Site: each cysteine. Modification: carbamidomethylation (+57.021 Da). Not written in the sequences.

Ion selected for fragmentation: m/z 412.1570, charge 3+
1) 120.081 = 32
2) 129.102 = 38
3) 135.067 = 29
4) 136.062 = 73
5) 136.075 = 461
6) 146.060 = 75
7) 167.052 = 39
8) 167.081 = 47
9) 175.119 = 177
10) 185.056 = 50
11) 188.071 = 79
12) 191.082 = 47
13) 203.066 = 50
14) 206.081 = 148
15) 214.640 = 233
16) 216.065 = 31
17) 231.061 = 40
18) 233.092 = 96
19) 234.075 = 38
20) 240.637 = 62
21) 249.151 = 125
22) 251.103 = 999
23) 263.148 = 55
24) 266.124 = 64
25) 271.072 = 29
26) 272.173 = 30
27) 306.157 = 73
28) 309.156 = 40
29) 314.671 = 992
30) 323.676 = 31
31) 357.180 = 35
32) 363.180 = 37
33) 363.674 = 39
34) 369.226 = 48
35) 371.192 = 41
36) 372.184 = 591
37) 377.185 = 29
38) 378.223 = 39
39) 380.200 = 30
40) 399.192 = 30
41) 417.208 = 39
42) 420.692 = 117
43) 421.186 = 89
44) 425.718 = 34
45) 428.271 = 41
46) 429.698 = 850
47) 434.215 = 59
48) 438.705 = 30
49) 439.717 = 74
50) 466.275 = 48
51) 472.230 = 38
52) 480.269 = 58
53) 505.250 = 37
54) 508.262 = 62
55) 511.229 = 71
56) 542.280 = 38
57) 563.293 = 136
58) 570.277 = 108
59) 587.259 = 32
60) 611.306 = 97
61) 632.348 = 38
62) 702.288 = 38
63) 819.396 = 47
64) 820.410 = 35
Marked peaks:
175.119 → y1
428.271 → y3
214.640 → y3 2+
421.186 → y6 2+
249.151 → y4-H3PO4 2+
314.671 → y5-H3PO4 2+
372.184 → y6-H3PO4 2+
429.698 → y7-H3PO4 2+
511.229 → y8-H3PO4 2+
251.103 → a2
203.066 → DD-CO internal
231.061 → DD internal
136.075 → imm(Y)
Candidate: DYDDMS(+79.97)PRR - 99%
Elemental formula: C46H72N15O21PS | Calculated monoisotopic mass: 1233.4486 Da | Precursor error: +0.5 ppm | Bonds covered: 3 of 8 | Protein match: Heterogeneous nuclear ribonucleoprotein K (HNRNPK, P61978) | Residues: 279-287 | Precursor neutral mass: 1233.449 Da | Order not fixed by the main ion series: D1-D3, D4-S6, P7-R8

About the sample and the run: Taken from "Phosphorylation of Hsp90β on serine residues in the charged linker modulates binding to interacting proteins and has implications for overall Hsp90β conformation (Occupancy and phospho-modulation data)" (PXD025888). The sample material stems from Homo sapiens. What were the spectra measured on? Orbitrap Fusion.